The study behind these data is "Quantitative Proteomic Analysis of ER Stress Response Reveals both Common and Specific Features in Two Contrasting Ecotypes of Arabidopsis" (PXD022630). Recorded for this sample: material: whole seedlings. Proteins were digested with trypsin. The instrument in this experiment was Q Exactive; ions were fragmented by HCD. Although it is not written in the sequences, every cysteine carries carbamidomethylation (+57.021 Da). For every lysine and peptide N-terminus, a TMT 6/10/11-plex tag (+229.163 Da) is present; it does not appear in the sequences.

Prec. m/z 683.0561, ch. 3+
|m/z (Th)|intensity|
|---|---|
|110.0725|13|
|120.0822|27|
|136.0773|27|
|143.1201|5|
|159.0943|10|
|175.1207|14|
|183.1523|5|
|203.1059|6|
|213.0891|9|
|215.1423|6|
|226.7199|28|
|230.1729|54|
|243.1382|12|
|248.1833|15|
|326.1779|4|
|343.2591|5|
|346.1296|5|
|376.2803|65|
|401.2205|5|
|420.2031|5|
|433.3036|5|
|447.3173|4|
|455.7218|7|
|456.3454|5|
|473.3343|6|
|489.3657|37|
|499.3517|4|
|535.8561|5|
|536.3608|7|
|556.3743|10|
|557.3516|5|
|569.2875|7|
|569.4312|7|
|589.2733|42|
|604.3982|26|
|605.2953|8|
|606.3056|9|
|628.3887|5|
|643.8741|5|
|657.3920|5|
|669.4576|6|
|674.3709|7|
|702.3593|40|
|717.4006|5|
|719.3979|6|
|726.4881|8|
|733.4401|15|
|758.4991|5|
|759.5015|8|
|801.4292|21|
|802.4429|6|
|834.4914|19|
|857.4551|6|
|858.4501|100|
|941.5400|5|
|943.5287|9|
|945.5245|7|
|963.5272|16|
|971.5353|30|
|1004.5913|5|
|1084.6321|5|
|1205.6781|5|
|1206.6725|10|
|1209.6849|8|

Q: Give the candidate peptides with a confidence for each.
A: EDDIVGILETEDIK
P(correct): 0.99

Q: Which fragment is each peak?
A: 858.4501 b(6); 376.2803 y(1); 230.1729 tag ion; 589.2733 b(3); 702.3593 b(4); 489.3657 y(2); 971.5353 b(7); 604.3982 y(3); 801.4292 b(5); 834.4914 y(5); 963.5272 y(6); 733.4401 y(4); 243.1382 LE internal; 943.5287 a(7); 945.5245 y(6)-H2O; 674.3709 a(4); 215.1423 LE-CO internal; 802.4429 b(5) M+1; 346.1296 TED internal; 1084.6321 b(8)

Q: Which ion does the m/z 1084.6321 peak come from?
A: m/z 1084.6321 corresponds to b(8), i.e. the first 8 residues (EDDIVGIL), charge 1+.